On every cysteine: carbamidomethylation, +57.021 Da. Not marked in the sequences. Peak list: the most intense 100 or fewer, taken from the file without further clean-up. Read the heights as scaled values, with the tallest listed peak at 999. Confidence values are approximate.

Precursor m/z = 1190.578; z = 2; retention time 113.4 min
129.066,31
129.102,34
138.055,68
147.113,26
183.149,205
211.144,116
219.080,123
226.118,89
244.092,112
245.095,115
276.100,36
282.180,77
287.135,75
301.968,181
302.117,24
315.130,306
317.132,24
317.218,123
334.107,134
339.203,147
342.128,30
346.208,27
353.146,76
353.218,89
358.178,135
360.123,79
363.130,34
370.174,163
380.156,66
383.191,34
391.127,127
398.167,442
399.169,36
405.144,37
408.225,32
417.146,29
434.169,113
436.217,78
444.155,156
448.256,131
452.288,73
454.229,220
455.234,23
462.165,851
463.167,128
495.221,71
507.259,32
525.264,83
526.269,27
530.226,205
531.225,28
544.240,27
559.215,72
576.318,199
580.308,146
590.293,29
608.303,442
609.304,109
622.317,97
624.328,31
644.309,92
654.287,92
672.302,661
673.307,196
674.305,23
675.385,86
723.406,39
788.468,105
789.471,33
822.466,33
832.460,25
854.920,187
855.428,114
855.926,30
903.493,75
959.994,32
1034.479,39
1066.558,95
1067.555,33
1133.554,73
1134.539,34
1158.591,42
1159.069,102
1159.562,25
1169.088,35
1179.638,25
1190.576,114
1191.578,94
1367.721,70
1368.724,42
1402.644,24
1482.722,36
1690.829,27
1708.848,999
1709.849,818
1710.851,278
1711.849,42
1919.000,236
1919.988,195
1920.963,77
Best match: GADAM[+15.9949]PIPEDSTLYDLVQMGIK
How sure: confident
Next best: none
PTMs: oxidation on M5 | Formula: C103H166N24O36S2 | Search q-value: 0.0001 | Residues the ladder does not order: G1-A2, P8-D10, S11-T12, G20-I21
Marked peaks:
129.066,b2
129.102,y1-H2O
147.113,y1
183.149,int. PI-CO
211.144,int. PI
219.080,int. AM[+15.9949]
244.092,b3
245.095,int. M[+15.9949]P
287.135,a4
315.130,b4
317.218,y3
334.107,int. DAM[+15.9949]
342.128,int. PED
358.178,int. M[+15.9949]PI
398.167,b5-CH4SO
399.169,b5-CH4SO iso1
405.144,int. ADAM[+15.9949]
434.169,a5
444.155,b5-H2O
448.256,y4
455.234,int. M[+15.9949]PIP
462.165,b5
463.167,b5 iso1
495.221,b6-CH4SO
531.225,a6
559.215,b6
576.318,y5
608.303,b7-CH4SO
609.304,b7-CH4SO iso1
644.309,a7
654.287,b7-H2O
672.302,b7
673.307,b7 iso1
674.305,b7 iso2
675.385,y6
788.468,y7
789.471,y7 iso1
854.920,y15++
855.428,y15++ iso1
855.926,y15++ iso2
903.493,y8
959.994,y17++
1066.558,y9
1067.555,y9 iso1
1179.638,y10
1190.576,prec++
1367.721,y12
1368.724,y12 iso1
1690.829,y15-H2O
1708.848,y15
1709.849,y15 iso1
1710.851,y15 iso2
1711.849,y15 iso3
1919.000,y17
1919.988,y17 iso1

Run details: The material is from Arabidopsis thaliana. Sample conditions: strain: Columbia-0; genotype: wild type. The sample was digested using trypsin. The peptide ions were fragmented by HCD; the mass spectrometer was Q Exactive HF.